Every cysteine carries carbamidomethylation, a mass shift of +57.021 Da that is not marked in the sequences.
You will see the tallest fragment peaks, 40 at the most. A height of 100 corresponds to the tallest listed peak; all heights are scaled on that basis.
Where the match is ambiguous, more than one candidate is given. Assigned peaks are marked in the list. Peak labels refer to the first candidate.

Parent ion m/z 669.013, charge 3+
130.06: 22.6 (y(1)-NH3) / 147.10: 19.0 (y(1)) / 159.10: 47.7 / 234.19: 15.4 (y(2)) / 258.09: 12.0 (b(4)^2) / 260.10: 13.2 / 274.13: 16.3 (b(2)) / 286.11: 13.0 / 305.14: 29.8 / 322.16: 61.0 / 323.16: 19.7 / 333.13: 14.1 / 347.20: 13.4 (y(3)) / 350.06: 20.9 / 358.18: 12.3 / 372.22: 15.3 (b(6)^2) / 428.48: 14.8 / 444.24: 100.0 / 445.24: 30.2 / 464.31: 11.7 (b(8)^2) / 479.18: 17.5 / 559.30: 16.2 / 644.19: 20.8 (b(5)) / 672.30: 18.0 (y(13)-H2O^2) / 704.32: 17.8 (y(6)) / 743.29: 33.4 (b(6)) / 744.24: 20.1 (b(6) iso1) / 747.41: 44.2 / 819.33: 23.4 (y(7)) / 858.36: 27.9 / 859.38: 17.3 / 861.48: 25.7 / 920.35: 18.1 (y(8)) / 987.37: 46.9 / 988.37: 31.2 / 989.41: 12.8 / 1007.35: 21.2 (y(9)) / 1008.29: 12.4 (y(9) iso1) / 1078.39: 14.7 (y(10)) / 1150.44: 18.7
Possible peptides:
#1 LCLQEVLAASTDTQQLSK | confident, 99%
Modifications: only the fixed ones; Formula: C84H145N23O31S; Protein: Polycomb protein Scm (Scm, Q9VHA0); Protein's organism: Drosophila melanogaster; Order not fixed by the main ion series: L1-C2, L3-Q4, L7-A8, T13-Q15

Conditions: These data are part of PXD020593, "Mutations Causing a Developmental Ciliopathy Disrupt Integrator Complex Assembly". Species in the dataset: Drosophila melanogaster and Homo sapiens. Proteins were subjected to digestion with trypsin. Recorded on Orbitrap Fusion. Expect fragment mass errors of up to 0.5 m/z.